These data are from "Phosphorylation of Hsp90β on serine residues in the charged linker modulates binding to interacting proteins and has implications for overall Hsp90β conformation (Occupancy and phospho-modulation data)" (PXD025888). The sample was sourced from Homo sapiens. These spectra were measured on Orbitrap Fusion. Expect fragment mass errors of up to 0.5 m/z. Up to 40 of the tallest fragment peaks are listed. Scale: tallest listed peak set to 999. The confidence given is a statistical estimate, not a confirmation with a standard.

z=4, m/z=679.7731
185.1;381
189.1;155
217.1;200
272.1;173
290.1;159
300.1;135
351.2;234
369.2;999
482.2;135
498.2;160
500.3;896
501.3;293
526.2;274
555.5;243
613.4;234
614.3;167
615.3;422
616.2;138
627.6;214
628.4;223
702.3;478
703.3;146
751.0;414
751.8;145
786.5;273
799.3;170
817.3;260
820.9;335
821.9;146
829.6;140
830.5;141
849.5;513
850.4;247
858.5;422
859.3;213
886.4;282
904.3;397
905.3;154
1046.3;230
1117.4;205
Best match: SSDVHSSGSSDAHMDASGPSDSDMPSR(+10.01) [0.99]
PTMs: a heavy SILAC label on R27
Error: -0.6 ppm
Species: Homo sapiens
Neutral mass: 2715.063 Da
Order not shown by the fragments: S1-D3, V4-H5, S7-D11, M14-D15, S17-G18, P25-S26
Annotation:
369.2 y3
500.3 y4
849.5 b18-H2O^2
702.3 y6
615.3 y5
858.5 b18^2
751.0 b15^2
904.3 y8
185.1 y1
820.9 b17-H2O^2
501.3 y4 M+1
886.4 y8-H2O
526.2 b5
786.5 b16^2
817.3 y7
613.4 b6
1046.3 b11
627.6 b13^2
1117.4 b12
272.1 y2 or b3-H2O
799.3 y7-H2O
498.2 a5
290.1 b3
905.3 y8 M+1
703.3 y6 M+1
616.2 y5 M+1
482.2 y4-H2O